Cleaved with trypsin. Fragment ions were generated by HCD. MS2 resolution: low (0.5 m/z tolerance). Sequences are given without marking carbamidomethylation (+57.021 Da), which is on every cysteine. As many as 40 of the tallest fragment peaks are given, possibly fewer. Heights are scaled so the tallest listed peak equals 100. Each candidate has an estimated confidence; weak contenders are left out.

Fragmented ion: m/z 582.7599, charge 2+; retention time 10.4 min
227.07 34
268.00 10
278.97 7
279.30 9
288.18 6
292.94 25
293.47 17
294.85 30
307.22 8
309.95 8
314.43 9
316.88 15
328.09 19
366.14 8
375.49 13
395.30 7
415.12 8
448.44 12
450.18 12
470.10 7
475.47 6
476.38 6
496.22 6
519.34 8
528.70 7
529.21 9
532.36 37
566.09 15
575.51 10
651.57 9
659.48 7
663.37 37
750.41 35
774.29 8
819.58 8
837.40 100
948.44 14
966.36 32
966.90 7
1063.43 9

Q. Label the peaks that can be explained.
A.
mz,ion
519.34,y7
663.37,y9 +GS
750.41,y10 +S
837.40,y11 +S
966.36,y12 +E
1063.43,y13 +P
532.36,y13 2+
328.09,b3 +TPE
415.12,b4 +S
294.85,y8-H2O 2+
948.44,y12-H2O
309.95,b3-H2O

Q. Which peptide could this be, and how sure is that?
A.
* TPESSGSGSGGGGK - confident, 99%

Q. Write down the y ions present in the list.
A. y7, y9, y10, y11, y12 and y13.

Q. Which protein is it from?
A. Zinc finger protein 703 (ZNF703, Q9H7S9), residues 12 to 25.

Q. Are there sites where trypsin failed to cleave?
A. Missed sites: 0.

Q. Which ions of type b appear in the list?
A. b3 and b4.